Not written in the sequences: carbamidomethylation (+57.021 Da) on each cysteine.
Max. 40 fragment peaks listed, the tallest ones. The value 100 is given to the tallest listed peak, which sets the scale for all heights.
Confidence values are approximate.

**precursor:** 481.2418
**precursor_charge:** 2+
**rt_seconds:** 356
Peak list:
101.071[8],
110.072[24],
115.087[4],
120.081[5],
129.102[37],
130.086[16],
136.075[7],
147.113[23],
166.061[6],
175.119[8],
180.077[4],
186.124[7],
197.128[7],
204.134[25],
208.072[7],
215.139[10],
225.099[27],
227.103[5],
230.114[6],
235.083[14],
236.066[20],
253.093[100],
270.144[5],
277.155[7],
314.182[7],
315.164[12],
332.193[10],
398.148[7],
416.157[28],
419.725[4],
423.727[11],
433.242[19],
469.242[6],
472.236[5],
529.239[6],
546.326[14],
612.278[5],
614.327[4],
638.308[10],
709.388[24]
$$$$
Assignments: 253.09 -> b2, 129.10 -> y1-18, 416.16 -> b3, 225.10 -> a2, 204.13 -> y2, 709.39 -> y6, 110.07 -> H immonium, 147.11 -> y1, 433.24 -> y4, 130.09 -> y1-17, 235.08 -> b2-18, 546.33 -> y5, 315.16 -> y3-17, 423.73 -> y7(2+), 332.19 -> y3, 215.14 -> internal-LT, 101.07 -> Q immonium, 136.08 -> Y immonium, 197.13 -> internal-LT-18, 277.16 -> internal-YL, 398.15 -> b3-18, 186.12 -> y2-18, 314.18 -> y3-18, 230.11 -> internal-TQ, 529.24 -> b4, 472.24 -> precursor-18(2+), 612.28 -> b5-18
Interpretation: DHYLTQGK
Reliability: 99%
PTMs: none
Elemental formula: C42H64N12O14
Monoisotopic mass: 960.4665 Da
Error: +2.7 ppm
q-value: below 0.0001
Residues the ladder does not order: none

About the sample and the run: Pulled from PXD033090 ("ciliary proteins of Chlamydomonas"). This sample is of Chlamydomonas reinhardtii origin. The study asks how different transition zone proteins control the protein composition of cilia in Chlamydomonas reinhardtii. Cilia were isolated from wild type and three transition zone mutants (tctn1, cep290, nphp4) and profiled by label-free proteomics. Conditions of this sample: strain: 21gr (CC-1690, mt+); genotype: wild type; material: cilia. Cleaved with trypsin. Fragmentation: HCD; instrument: Q Exactive HF.